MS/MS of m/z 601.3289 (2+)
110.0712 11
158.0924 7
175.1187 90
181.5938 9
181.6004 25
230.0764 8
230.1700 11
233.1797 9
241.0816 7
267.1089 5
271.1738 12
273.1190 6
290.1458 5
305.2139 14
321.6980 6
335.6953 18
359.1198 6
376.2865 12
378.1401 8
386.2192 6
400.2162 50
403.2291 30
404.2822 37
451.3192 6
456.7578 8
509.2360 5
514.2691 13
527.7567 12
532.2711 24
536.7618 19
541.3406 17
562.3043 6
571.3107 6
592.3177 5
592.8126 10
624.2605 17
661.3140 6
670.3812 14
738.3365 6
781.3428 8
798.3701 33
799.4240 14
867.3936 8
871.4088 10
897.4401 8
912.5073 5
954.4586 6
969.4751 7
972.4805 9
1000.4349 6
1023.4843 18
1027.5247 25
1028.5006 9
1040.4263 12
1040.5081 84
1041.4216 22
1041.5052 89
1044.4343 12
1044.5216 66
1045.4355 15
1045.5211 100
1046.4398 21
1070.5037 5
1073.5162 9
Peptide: [TMTpro]-VHEEIDR (confidence 0.60); alternatively [TMTpro]-VHEELDR (confidence 0.40)
I/L variants: identical fragment masses.
Annotated peaks under the best match:
110.0712 11 immonium H
158.0924 7 y(1)-NH3
175.1187 90 y(1)
181.5938 9 ?
181.6004 25 ?
230.0764 8 ?
230.1700 11 ?
233.1797 9 ?
241.0816 7 ?
267.1089 5 ?
271.1738 12 ?
273.1190 6 y(2)-NH3
290.1458 5 y(2)
305.2139 14 intact tag
321.6980 6 ?
335.6953 18 ?
359.1198 6 ?
376.2865 12 a(1)
378.1401 8 ?
386.2192 6 ?
400.2162 50 b(4)^2
403.2291 30 y(3)
404.2822 37 b(1)
451.3192 6 ?
456.7578 8 b(5)^2
509.2360 5 int. HEEI
514.2691 13 b(6)^2
527.7567 12 ?
532.2711 24 y(4)
536.7618 19 ?
541.3406 17 b(2)
562.3043 6 ?
571.3107 6 ?
592.3177 5 p-H2O^2
592.8126 10 p-NH3^2
624.2605 17 ?
661.3140 6 y(5)
670.3812 14 b(3)
738.3365 6 ?
781.3428 8 y(6)-NH3
798.3701 33 y(6)
799.4240 14 b(4)
867.3936 8 ?
871.4088 10 ?
897.4401 8 ?
912.5073 5 b(5)
954.4586 6 ?
969.4751 7 ?
972.4805 9 ?
1000.4349 6 ?
1023.4843 18 ?
1027.5247 25 ?
1028.5006 9 ?
1040.4263 12 ?
1040.5081 84 ?
1041.4216 22 ?
1041.5052 89 ?
1044.4343 12 ?
1044.5216 66 ?
1045.4355 15 ?
1045.5211 100 ?
1046.4398 21 ?
1070.5037 5 ?
1073.5162 9 ?

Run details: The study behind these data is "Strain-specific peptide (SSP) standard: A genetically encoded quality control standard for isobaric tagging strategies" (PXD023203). Sampled organism(s): Mus musculus. The sample: material: liver; mixed channels: liver from 8 mouse strains (129S1/SvImJ, A/J, C57BL/6J, CAST/EiJ, NOD/ShiLtJ, NZO/HlLtJ, PWK/PhJ, WSB/EiJ). Digestion enzyme: trypsin. Instrument: Orbitrap Eclipse (fragmentation by HCD).